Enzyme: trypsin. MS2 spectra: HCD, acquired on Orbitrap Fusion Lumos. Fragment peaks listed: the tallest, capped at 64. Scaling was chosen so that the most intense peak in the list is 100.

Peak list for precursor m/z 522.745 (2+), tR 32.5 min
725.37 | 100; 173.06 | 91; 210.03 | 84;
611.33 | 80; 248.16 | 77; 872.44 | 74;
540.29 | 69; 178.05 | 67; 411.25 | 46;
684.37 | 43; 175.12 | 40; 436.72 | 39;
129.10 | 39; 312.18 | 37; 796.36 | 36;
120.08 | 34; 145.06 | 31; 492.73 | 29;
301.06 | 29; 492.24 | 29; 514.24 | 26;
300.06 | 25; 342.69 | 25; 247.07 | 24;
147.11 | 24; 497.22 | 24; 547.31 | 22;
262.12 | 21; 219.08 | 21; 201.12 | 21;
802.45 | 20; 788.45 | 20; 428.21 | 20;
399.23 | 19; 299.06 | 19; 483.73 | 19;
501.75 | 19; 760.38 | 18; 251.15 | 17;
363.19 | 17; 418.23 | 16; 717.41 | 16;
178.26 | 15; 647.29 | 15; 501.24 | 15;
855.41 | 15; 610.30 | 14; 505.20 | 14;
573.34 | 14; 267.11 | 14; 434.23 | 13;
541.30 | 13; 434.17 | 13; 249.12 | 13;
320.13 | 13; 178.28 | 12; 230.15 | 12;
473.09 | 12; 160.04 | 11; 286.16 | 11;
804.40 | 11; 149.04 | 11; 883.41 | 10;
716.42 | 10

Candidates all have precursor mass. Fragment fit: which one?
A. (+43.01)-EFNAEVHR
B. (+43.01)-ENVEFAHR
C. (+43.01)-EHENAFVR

A

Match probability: 90%
Fragment ions: y6 at 725.37, b1 at 173.06, y5 at 611.33, y7 at 872.44, y4 at 540.29, y3 at 411.25, y1 at 175.12, y7 2+ at 436.72, y2 at 312.18, F immonium at 120.08, a1 at 145.06, precursor-NH3 2+ at 514.24, FN internal at 262.12, y7-NH3 2+ at 428.21, y6 2+ at 363.19, y7-NH3 at 855.41, b4 at 505.20, b3 at 434.17, b2 at 320.13